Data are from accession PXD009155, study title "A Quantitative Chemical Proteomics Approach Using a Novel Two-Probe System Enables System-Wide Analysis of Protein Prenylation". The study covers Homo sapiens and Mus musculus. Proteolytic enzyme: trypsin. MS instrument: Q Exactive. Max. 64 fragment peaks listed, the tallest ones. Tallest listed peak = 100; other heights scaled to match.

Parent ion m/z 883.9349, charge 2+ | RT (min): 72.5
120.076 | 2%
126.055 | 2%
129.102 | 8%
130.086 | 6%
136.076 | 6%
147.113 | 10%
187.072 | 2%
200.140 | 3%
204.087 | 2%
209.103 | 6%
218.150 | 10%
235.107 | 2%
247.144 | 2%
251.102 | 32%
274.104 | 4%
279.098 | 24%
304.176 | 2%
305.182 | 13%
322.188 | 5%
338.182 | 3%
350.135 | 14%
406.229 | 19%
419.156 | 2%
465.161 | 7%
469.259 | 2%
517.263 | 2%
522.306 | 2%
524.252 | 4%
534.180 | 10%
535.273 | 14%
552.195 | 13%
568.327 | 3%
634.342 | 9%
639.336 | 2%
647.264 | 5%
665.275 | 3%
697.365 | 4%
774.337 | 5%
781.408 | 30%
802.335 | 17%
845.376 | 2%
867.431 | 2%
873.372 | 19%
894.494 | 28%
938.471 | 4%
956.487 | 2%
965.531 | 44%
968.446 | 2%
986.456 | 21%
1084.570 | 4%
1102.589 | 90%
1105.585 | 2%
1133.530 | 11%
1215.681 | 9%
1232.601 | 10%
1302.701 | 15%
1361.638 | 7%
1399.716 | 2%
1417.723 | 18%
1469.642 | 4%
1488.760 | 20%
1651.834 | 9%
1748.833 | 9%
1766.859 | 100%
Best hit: DYADSIHAIFVETSAK
Confidence: firm, 99%
Elemental formula: C79H119N19O27
Calculated monoisotopic mass: 1765.8523 Da
Backbone bonds with an ion: 15 of 15
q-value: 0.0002
Observed mass: 1765.855 Da
Marked peaks: y1 at 147.113 | y2 at 218.150 | y3 at 305.182 | y4 at 406.229 | y5 at 535.273 | y6 at 634.342 | y7 at 781.408 | y8 at 894.494 | y9 at 965.531 | y10 at 1102.589 | y11 at 1215.681 | y12 at 1302.701 | y13 at 1417.723 | y14 at 1488.760 | y15 at 1651.834 | b2 at 279.098 | b3 at 350.135 | b4 at 465.161 | b5 at 552.195 | b6 at 665.275 | b7 at 802.335 | b8 at 873.372 | b9 at 986.456 | b10 at 1133.530 | b11 at 1232.601 | b12 at 1361.638 | y1-H2O at 129.102 | y1-NH3 at 130.086 | y2-H2O at 200.140 | y5-H2O at 517.263 | y10-H2O at 1084.570 | y13-H2O at 1399.716 | b5-H2O at 534.180 | b6-H2O at 647.264 | b9-H2O at 968.446 | a2 at 251.102 | a7 at 774.337 | a8 at 845.376 | precursor at 1766.859 | internal AD at 187.072 | internal HA at 209.103 | internal YA at 235.107 | internal FV at 247.144 | internal ADS at 274.104 | internal IHA at 322.188 | internal SIH at 338.182 | internal HAIF at 469.259 | immonium Y at 136.076